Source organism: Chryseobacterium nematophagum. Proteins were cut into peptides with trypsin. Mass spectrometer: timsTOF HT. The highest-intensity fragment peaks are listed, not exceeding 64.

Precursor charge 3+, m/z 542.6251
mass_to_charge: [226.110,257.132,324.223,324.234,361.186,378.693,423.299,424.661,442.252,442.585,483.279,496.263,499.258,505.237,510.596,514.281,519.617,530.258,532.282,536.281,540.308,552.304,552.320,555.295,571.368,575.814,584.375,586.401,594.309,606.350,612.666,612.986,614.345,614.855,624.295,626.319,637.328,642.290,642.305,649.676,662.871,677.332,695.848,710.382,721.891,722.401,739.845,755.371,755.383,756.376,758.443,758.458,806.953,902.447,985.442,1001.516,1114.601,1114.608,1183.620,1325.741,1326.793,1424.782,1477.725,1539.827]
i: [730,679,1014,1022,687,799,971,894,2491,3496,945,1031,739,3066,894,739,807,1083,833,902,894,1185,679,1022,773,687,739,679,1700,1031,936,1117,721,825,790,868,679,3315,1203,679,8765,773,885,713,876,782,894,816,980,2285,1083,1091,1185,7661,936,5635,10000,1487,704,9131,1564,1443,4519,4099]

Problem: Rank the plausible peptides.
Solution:
1) SDVPLIVFLHGSGER 0.99

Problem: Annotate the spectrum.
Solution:
  361.186 y3
  505.237 y5
  642.290 y6
  755.383 y7
  902.447 y8
  1001.516 y9
  1114.601 y10
  614.345 y11++
  662.871 y12++
  442.252 y12+++
  552.320 b10-H2O++
  423.299 internal VPLI
  442.585 y12+++ iso1